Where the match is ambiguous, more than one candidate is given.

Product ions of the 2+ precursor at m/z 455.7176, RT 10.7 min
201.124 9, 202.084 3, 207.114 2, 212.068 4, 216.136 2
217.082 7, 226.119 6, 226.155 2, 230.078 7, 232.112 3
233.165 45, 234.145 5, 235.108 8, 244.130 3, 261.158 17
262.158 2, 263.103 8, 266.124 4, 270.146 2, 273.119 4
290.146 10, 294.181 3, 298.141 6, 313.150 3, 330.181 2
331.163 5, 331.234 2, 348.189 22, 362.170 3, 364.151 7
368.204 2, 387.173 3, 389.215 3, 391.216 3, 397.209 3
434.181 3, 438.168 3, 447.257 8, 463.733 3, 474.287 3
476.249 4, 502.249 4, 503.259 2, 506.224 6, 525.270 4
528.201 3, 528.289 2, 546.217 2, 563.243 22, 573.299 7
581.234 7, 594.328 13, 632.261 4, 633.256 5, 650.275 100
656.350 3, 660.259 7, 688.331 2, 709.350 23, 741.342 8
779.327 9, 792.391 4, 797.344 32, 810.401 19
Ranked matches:
#1 LFSGSEDR: 0.99
Modified residues: none
Calculated mass: 909.4192 Da
Matched intensity: 55%
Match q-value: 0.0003
Protein match: Apolipophorin isoform X1 (LOC113521068, A0A6J1X726)
Location: 832-839
Assignments: 207.11 internal-FS-CO, 217.08 internal-SE, 233.17 a2, 235.11 internal-FS, 261.16 b2, 273.12 y2-NH3, 290.15 y2, 330.18 b3-H2O, 348.19 b3, 506.22 y4, 546.22 y5-NH3, 563.24 y5, 632.26 y6-H2O, 650.28 y6, 779.33 y7-H2O, 797.34 y7

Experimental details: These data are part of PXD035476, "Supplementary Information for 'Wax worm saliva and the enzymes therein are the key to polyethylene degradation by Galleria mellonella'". Taxonomy: Galleria mellonella. Recorded for this sample: material: saliva; time: larva; medium: beeswax. Proteolysis: trypsin. The experiment used Q Exactive HF as its mass spectrometer.